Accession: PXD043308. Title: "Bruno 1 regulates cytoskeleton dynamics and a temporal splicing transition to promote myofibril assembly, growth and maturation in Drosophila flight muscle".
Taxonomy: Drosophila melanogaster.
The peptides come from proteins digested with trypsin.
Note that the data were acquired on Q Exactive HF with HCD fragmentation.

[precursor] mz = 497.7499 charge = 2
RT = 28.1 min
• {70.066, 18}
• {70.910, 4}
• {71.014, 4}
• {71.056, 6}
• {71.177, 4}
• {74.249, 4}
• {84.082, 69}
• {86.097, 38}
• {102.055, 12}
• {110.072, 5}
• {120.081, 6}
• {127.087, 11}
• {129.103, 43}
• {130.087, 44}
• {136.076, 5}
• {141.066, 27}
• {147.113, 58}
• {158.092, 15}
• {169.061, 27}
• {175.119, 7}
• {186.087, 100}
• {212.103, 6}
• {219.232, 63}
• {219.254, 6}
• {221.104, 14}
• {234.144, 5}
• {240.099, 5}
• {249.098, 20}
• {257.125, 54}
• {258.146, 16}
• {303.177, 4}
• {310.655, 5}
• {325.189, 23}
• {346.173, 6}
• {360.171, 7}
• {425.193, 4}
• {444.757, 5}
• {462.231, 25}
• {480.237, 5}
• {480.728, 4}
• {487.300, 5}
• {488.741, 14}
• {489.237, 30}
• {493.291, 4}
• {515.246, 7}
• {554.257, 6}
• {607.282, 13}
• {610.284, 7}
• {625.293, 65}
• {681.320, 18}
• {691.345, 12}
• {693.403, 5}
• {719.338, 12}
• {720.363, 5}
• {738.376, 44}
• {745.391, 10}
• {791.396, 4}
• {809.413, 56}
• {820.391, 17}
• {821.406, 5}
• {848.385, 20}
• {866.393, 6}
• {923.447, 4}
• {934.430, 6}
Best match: ANAIANAAEK, carrying a sodium ion in place of a proton (+21.982 Da) at an undetermined site (prob. 0.90)
Fragment ions: 147.11 -> y1, 554.26 -> y5, 625.29 -> y6, 738.38 -> y7, 809.41 -> y8, 462.23 -> y9^2, 186.09 -> b2, 257.13 -> b3, 848.39 -> b9, 129.10 -> y1-18, 130.09 -> y1-17, 607.28 -> y6-18, 720.36 -> y7-18, 791.40 -> y8-18, 169.06 -> b2-17, 240.10 -> b3-17, 158.09 -> a2, 820.39 -> a9, 488.74 -> p-18^2, 489.24 -> p-17^2, 84.08 -> Imm-K-17, 86.10 -> Imm-L/I